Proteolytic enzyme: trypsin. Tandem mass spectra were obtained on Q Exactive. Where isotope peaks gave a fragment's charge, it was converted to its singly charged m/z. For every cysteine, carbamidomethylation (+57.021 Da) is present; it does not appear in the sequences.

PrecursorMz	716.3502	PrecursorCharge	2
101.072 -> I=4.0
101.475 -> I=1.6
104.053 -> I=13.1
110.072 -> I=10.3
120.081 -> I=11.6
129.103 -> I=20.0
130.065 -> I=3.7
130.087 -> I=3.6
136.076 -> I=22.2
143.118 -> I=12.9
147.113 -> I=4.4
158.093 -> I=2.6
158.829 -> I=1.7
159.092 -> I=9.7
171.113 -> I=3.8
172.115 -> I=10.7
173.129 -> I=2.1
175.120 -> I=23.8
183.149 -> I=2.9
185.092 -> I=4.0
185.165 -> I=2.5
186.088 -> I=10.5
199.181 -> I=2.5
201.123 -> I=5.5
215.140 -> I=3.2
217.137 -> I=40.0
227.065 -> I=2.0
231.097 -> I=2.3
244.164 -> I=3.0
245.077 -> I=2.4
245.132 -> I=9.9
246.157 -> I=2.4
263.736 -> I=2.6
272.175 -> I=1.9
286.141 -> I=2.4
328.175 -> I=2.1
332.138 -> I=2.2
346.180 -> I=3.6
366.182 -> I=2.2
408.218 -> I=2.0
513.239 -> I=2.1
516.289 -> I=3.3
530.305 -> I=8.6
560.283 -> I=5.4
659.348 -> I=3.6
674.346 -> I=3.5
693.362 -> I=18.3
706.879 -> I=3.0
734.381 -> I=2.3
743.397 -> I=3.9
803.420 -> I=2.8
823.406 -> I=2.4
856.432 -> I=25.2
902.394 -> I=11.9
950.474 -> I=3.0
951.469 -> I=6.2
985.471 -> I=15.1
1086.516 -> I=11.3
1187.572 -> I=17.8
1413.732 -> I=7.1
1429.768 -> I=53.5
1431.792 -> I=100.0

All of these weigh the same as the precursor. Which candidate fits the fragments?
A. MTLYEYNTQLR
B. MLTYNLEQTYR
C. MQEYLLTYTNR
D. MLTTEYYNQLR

D. How many b and y ions does each candidate match? 3 for A, 5 for B, 1 for C and 10 for D.

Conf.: 0.99
Interpreted peaks: 101.072 imm Q; 104.053 imm M; 136.076 imm Y; 158.093 y1-17; 175.120 y1; 217.137 a2; 245.132 b2; 328.175 b3-18; 346.180 b3; 530.305 y4; 693.362 y5; 856.432 y6; 902.394 b7; 985.471 y7; 1086.516 y8; 1187.572 y9